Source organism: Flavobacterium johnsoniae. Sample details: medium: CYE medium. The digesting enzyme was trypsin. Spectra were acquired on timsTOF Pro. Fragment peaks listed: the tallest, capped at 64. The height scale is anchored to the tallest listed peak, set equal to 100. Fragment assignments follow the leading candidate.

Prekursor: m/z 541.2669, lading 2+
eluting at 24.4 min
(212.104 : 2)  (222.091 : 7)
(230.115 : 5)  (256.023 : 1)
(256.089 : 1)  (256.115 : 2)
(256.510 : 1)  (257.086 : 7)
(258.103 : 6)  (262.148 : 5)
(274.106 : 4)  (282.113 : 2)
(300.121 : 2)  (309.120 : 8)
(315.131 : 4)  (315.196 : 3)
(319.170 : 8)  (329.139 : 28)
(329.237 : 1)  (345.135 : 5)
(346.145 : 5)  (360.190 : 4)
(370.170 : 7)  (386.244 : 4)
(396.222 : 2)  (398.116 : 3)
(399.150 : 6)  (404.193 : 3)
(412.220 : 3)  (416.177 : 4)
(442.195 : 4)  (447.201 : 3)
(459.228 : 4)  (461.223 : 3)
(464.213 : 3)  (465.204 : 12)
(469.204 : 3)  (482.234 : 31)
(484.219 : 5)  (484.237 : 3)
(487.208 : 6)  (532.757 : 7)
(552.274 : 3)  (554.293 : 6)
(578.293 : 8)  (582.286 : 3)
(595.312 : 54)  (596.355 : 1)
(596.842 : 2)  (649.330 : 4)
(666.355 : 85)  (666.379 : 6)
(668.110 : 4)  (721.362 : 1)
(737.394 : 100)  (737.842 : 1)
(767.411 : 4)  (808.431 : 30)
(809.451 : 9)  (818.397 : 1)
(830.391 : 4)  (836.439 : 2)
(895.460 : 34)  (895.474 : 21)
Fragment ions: 262.148 y2 +SR, 319.170 y3 +G, 482.234 y4 +Y, 595.312 y5 +I, 666.355 y6 +A, 737.394 y7 +A, 808.431 y8 +A, 895.460 y9 +S, 274.106 b3 +DAS, 345.135 b4 +A, 416.177 b5 +A, 487.208 b6 +A, 465.204 y4-NH3, 578.293 y5-NH3, 649.330 y6-NH3, 360.190 y7-H2O++, 256.089 b3-H2O, 469.204 b6-H2O, 582.286 b7-H2O, 532.757 precursor-NH3++
Proposed peptide: DASAAAIYGSR, probability 0.99
PTMs: none
Mass error: -0.7 ppm
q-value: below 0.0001
Order taken from the database: D1-A2, S10-R11